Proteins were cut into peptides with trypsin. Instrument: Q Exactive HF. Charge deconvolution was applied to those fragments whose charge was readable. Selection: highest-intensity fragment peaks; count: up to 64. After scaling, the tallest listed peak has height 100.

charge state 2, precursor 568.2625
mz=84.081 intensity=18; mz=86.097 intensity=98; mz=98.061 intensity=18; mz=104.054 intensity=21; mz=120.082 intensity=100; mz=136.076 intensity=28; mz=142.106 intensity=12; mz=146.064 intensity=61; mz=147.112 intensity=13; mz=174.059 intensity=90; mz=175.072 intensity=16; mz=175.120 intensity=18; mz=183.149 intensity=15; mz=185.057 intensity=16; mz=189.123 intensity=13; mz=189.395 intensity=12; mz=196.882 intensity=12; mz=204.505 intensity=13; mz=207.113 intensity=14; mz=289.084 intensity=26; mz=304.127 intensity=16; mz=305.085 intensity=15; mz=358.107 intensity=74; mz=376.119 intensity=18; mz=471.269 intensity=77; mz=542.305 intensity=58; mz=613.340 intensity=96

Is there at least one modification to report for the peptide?
Yes - acetylation on the N-terminus.

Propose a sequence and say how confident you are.
(ac)-MDSFAAPQAR
Posterior probability: 99%

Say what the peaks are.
{"imm. M": 104.054, "imm. F": 120.082, "a1": 146.064, "b1": 174.059, "y1": 175.120, "b2": 289.084, "b3-H2O": 358.107, "b3": 376.119, "y4": 471.269, "y5": 542.305, "y6": 613.340}

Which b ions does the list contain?
b1, b2 and b3.

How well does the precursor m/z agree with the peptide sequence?
A theoretical m/z of 568.2637 puts the error at -2.1 ppm.

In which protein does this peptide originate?
CCHC-type domain-containing protein (SMACR_05554, A0A8S8ZZ80), residues 1 to 10.

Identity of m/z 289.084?
m/z 289.084 is labelled b2, which refers to the first 2 residues (MD), charge 1+.